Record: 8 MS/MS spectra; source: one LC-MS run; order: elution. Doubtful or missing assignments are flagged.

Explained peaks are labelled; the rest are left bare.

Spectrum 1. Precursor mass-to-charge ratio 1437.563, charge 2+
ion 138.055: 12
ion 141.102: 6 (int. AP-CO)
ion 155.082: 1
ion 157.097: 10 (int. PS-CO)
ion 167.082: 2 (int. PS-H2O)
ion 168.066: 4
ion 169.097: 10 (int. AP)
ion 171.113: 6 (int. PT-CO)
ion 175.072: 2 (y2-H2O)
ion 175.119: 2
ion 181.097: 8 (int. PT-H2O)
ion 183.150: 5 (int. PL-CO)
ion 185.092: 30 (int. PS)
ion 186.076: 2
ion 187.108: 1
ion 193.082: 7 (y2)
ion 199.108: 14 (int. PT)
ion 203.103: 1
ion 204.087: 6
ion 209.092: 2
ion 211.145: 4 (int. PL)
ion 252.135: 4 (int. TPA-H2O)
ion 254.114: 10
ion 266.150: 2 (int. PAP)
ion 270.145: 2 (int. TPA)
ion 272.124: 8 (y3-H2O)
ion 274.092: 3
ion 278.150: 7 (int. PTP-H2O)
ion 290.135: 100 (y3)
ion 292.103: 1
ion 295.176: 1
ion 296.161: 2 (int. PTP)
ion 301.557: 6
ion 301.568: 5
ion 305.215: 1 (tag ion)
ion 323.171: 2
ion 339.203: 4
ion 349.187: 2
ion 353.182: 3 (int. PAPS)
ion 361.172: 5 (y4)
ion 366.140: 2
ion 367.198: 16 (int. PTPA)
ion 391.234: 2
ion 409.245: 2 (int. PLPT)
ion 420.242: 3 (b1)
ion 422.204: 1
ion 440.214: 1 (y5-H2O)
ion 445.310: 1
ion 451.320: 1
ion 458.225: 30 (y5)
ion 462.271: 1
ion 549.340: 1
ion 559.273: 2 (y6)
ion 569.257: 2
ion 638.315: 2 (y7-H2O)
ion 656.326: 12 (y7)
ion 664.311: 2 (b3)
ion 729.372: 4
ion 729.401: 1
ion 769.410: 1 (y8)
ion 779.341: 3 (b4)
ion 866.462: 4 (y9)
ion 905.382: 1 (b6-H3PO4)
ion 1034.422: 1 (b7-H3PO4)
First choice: (tmtpro)-DEDDGS(ph)ESEEEYS(ph)APLPTPAPSS picked at isotope +1 (55%) / (tmtpro)-DEDDGSES(ph)EEEYS(ph)APLPTPAPSS picked at isotope +1 (25%) / (tmtpro)-DEDDGS(ph)ES(ph)EEEYSAPLPTPAPSS picked at isotope +1 (10%) / (tmtpro)-DEDDGSESEEEY(ph)S(ph)APLPTPAPSS picked at isotope +1 (5%)

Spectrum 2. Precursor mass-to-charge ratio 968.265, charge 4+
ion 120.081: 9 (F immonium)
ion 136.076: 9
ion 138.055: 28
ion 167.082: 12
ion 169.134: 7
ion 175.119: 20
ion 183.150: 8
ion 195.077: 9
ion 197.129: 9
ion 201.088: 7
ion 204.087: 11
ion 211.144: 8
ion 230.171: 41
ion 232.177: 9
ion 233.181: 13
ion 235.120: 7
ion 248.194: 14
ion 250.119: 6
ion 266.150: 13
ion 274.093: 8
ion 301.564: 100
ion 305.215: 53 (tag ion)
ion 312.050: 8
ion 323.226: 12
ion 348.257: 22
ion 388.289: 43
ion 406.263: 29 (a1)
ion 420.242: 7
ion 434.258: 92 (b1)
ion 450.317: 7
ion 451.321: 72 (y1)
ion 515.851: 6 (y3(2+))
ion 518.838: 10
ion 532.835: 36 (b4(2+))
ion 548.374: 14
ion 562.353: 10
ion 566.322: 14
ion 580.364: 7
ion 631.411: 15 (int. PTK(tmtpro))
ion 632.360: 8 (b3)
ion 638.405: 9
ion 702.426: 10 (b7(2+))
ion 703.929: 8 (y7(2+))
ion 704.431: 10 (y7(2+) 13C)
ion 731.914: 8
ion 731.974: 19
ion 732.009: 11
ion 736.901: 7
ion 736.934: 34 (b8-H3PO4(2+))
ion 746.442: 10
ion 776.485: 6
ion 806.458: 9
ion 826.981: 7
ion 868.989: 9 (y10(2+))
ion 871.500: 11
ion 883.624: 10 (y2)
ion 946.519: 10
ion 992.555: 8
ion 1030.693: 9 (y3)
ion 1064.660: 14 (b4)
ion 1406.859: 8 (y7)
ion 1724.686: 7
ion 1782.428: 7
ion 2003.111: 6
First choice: (tmtpro)-EPTK(tmtpro)PLES(ph)PTS(ph)PVSNETTSSFK(tmtpro)K(tmtpro) picked at isotope +2 (75%) / (tmtpro)-EPTK(tmtpro)PLES(ph)PT(ph)SPVSNETTSSFK(tmtpro)K(tmtpro) picked at isotope +2 (10%)

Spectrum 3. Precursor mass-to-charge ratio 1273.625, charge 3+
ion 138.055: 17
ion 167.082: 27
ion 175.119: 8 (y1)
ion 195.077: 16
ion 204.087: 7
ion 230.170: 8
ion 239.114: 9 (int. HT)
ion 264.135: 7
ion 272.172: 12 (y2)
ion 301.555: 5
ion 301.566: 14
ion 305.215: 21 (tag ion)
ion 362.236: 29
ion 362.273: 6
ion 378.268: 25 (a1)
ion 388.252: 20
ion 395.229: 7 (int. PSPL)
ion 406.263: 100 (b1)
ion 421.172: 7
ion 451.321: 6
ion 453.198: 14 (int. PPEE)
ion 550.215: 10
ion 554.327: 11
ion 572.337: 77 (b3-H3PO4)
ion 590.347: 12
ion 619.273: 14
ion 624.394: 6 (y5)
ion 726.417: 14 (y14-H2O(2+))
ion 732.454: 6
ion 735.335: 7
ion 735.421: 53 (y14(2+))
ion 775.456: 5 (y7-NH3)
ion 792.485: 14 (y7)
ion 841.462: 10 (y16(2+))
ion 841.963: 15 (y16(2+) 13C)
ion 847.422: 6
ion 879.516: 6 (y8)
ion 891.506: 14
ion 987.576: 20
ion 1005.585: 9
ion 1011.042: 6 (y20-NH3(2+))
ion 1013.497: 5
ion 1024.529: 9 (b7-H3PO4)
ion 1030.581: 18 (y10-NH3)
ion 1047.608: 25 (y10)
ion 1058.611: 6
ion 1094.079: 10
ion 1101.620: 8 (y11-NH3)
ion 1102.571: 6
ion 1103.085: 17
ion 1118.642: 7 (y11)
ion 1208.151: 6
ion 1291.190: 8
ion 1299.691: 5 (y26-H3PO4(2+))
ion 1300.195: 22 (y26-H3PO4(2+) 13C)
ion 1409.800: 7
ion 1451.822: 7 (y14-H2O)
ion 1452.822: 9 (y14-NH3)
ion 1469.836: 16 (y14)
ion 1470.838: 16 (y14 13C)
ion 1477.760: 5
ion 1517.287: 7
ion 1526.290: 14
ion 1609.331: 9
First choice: (tmtpro)-TPS(ph)PPEEPSPLPS(ph)PTASPN(deam)HTLAPASPAPVRPR picked at isotope +1 (90%)

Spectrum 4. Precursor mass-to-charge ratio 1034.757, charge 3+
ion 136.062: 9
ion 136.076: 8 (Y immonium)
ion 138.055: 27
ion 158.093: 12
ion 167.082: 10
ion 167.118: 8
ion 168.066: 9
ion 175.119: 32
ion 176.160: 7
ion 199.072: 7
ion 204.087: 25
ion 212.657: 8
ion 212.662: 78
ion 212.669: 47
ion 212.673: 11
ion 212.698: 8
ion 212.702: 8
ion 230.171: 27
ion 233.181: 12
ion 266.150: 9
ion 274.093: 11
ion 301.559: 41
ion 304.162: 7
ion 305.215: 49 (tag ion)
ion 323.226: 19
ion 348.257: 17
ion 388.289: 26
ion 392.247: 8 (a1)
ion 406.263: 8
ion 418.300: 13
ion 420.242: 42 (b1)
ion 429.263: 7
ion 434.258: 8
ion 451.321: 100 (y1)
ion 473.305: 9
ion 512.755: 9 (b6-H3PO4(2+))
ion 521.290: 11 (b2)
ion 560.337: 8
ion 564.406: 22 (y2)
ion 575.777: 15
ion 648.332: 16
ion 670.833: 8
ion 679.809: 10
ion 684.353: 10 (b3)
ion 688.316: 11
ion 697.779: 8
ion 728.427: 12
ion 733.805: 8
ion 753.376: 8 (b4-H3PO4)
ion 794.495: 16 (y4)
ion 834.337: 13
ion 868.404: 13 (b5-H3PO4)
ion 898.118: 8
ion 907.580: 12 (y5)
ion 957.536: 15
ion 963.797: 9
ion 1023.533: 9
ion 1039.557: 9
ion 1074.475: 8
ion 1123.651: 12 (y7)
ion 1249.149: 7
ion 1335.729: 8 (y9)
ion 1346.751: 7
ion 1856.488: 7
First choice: (tmtpro)-DTYS(ph)DRSGS(ph)S(ph)S(ph)PDSEITELK(tmtpro) (35%) / (tmtpro)-DTYS(ph)DRS(ph)GSS(ph)S(ph)PDSEITELK(tmtpro) (30%) / (tmtpro)-DTYS(ph)DRS(ph)GS(ph)SS(ph)PDSEITELK(tmtpro) (25%) / (tmtpro)-DTYS(ph)DRS(ph)GS(ph)S(ph)SPDSEITELK(tmtpro) (5%)

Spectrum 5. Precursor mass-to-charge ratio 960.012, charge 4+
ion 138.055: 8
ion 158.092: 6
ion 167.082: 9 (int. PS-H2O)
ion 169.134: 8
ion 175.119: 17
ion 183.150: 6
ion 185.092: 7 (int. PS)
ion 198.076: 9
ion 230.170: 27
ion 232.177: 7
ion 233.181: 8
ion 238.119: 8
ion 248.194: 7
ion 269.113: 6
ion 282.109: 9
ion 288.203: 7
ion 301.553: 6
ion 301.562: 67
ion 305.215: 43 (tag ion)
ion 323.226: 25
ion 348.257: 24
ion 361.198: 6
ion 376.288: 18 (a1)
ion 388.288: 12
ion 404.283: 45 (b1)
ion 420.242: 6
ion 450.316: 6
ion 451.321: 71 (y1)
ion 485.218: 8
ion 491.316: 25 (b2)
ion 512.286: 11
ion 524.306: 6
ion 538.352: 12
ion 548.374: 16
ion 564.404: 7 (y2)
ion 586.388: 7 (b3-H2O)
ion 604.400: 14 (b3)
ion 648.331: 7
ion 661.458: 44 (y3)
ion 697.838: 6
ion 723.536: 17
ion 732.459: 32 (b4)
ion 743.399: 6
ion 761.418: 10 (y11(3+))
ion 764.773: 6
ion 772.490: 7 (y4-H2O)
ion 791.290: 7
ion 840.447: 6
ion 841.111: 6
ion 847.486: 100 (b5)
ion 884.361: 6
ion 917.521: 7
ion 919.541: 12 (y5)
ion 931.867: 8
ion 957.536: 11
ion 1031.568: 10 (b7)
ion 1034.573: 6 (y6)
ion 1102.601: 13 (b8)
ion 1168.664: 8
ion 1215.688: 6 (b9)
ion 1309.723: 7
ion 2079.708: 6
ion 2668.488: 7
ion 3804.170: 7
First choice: (tmtpro)-VSLQDPSALATS(ph)K(tmtpro)ES(ph)SK(tmtpro)DEEPLK(tmtpro) picked at isotope +1 (25%) / (tmtpro)-VSLQDPSALATSK(tmtpro)ES(ph)S(ph)K(tmtpro)DEEPLK(tmtpro) picked at isotope +1 (15%) / (tmtpro)-VSLQDPSALAT(ph)SK(tmtpro)ES(ph)SK(tmtpro)DEEPLK(tmtpro) picked at isotope +1 (15%) / (tmtpro)-VSLQDPSALATS(ph)K(tmtpro)ESS(ph)K(tmtpro)DEEPLK(tmtpro) picked at isotope +1 (15%)

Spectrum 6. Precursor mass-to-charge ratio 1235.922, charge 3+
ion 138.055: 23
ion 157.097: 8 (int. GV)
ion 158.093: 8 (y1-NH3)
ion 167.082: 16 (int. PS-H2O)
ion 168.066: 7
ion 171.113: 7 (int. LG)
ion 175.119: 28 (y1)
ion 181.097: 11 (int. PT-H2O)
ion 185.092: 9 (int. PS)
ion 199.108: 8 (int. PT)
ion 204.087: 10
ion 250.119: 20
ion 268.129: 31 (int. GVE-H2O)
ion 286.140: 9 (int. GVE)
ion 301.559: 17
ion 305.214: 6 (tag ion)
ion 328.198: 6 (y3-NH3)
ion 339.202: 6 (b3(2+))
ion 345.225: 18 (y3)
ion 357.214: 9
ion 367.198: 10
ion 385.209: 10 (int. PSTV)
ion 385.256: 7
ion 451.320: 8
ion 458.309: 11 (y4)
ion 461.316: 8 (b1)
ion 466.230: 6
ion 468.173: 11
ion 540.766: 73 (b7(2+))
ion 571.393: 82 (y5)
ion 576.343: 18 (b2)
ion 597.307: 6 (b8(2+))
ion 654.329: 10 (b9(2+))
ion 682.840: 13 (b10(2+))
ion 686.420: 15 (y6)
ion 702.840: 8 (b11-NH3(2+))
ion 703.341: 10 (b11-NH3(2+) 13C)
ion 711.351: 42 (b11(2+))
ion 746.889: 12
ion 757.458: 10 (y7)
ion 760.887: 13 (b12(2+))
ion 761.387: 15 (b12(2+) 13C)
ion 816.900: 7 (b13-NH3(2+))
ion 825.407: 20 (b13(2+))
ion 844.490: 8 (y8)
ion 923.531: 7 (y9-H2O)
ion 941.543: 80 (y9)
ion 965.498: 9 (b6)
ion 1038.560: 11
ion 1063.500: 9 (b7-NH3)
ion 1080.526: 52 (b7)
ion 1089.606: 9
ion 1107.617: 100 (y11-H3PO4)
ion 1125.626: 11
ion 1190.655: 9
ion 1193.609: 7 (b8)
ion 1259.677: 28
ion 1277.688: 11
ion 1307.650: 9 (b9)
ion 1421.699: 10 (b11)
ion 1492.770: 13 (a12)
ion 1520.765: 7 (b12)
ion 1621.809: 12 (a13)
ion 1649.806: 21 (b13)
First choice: (tmtpro)-RDTSSNDINGGVEPTPSTVST(ph)PS(ph)PSADLLGLR picked at isotope +1 (50%) / (tmtpro)-RDTSSNDINGGVEPT(ph)PSTVSTPS(ph)PSADLLGLR picked at isotope +1 (10%) / (tmtpro)-RDTSSNDINGGVEPTPSTVS(ph)TPS(ph)PSADLLGLR picked at isotope +1 (10%) / (tmtpro)-RDTSSNDINGGVEPTPS(ph)TVSTPS(ph)PSADLLGLR picked at isotope +1 (5%)

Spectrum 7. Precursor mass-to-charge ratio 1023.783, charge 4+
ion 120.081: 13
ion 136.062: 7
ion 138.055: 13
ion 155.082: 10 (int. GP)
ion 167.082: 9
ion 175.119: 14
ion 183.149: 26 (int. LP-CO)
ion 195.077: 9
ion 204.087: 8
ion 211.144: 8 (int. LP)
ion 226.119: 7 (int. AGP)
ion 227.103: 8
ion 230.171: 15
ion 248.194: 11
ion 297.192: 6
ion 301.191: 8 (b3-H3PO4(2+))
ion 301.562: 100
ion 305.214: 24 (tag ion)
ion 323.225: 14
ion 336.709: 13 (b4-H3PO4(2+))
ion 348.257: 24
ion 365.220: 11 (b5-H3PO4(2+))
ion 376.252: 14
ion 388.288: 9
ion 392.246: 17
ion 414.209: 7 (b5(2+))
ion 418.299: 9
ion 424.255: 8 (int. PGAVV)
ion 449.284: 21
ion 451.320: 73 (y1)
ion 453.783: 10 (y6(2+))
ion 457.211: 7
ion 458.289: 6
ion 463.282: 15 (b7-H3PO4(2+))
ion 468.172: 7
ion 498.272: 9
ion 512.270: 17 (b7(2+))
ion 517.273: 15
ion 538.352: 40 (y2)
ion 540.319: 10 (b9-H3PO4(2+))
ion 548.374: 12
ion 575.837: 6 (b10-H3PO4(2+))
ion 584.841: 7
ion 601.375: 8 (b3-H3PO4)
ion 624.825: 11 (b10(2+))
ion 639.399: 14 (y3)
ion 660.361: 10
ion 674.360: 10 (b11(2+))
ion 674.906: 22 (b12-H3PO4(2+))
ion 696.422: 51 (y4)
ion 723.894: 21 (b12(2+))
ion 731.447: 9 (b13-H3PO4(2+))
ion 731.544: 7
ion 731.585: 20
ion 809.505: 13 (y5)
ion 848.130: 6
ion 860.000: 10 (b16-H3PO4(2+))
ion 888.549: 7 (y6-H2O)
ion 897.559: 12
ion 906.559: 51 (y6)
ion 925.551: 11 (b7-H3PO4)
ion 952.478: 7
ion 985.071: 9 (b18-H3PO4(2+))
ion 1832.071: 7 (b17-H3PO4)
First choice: (tmtpro)-RAS(ph)AGPVPGAVVIAEGLHPS(ph)LPSPTGN(deam)STPLGTSK(tmtpro) (30%) / (tmtpro)-RAS(ph)AGPVPGAVVIAEGLHPSLPS(ph)PTGNSTPLGTSK(tmtpro) picked at isotope +1 (20%) / (tmtpro)-RAS(ph)AGPVPGAVVIAEGLHPSLPSPTGNST(ph)PLGTSK(tmtpro) picked at isotope +1 (15%) / (tmtpro)-RAS(ph)AGPVPGAVVIAEGLHPS(ph)LPSPTGNSTPLGTSK(tmtpro) picked at isotope +1 (5%)

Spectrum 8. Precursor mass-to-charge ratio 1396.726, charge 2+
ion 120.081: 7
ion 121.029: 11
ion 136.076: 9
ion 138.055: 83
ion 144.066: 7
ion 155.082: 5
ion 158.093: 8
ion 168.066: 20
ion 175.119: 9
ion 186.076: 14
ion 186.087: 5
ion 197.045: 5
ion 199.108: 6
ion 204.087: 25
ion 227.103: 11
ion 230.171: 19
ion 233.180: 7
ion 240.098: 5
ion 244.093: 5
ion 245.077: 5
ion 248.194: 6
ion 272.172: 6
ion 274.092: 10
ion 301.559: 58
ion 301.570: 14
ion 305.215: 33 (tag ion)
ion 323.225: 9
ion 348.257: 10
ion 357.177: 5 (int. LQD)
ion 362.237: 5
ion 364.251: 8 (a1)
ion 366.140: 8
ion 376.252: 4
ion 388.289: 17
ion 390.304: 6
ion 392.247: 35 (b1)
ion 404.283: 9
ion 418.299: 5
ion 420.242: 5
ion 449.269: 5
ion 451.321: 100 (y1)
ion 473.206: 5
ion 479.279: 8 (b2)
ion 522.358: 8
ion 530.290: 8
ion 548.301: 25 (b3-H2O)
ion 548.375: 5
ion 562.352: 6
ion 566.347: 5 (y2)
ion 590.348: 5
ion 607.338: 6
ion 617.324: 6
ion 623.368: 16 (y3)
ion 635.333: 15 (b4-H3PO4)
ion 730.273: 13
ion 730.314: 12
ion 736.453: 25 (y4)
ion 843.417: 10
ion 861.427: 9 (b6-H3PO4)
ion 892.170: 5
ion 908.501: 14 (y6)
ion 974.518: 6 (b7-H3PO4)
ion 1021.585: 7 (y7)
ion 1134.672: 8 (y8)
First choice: (tmtpro)-SSSS(ph)PELQTLQDILGDLGDK(tmtpro) picked at isotope +1 (65%) / (tmtpro)-SSS(ph)SPELQTLQDILGDLGDK(tmtpro) picked at isotope +1 (30%)

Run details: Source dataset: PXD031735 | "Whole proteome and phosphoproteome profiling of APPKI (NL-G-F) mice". Organism of origin: Mus musculus. Experimental condition: material: brain. The protease here was trypsin. How were the spectra acquired? On Q Exactive HF, using HCD.